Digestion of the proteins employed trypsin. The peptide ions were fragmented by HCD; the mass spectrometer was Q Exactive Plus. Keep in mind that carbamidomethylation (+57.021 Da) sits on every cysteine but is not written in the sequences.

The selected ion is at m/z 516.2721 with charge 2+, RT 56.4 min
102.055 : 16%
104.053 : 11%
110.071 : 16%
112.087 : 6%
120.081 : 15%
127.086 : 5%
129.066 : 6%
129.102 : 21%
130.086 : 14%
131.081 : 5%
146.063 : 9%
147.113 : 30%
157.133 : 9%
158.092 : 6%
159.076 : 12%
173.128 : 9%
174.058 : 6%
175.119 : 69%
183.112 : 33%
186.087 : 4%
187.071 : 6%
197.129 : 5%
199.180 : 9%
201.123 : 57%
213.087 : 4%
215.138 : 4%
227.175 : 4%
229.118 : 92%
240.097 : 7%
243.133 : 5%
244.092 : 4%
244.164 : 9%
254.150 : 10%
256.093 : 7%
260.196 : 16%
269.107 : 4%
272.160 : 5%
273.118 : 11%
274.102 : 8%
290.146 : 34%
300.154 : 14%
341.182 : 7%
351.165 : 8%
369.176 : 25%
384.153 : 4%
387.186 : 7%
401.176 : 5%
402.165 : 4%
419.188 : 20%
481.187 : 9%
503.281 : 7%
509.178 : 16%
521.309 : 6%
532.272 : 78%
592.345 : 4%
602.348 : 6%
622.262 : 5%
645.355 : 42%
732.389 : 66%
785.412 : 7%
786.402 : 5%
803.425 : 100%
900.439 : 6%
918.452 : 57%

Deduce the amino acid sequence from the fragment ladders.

Since the precursor at m/z 516.2721 has charge 2+, its neutral mass is 1030.530 Da.

Here is the y series, read from the C-terminus and starting from water plus a proton (19.018):
y1 175.119: +156.101 = R
y2 290.146: +115.027 = D
y3 419.188: +129.042 = E
y4 532.272: +113.084 = L/I
y5 645.355: +113.083 = L/I
y6 732.389: +87.034 = S
y7 803.425: +71.036 = A
y8 918.452: +115.027 = D
Difference between MH+ and the last y ion: 113.08 = L/I

b ladder as read from the N-terminus, with a proton (1.007) as the base:
b2 229.118: +228.111 = a gap (could be D + L/I, or E + V, or M + P, in either order)
b3 300.154: +71.036 = A
b4 387.186: +87.032 = S

So the match is LDASILEDR, and its mass works out to 1030.529 Da. These steps cannot tell L from I.

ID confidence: 0.99
Marked peaks:
102.055  imm(E)
112.087  imm(R-NH3)
131.081  internal AS-CO
158.092  y1-NH3
159.076  internal AS
175.119  y1
187.071  internal DA
199.180  internal IL-CO
201.123  a2
215.138  internal LE-CO
227.175  internal IL
229.118  b2
243.133  internal LE
256.093  internal DAS-H2O
272.160  a3
273.118  y2-NH3
274.102  internal DAS
290.146  y2
300.154  b3
369.176  b4-H2O
387.186  b4
401.176  y3-H2O
402.165  y3-NH3
419.188  y3
532.272  y4
645.355  y5
732.389  y6
785.412  y7-H2O
786.402  y7-NH3
803.425  y7
900.439  y8-H2O
918.452  y8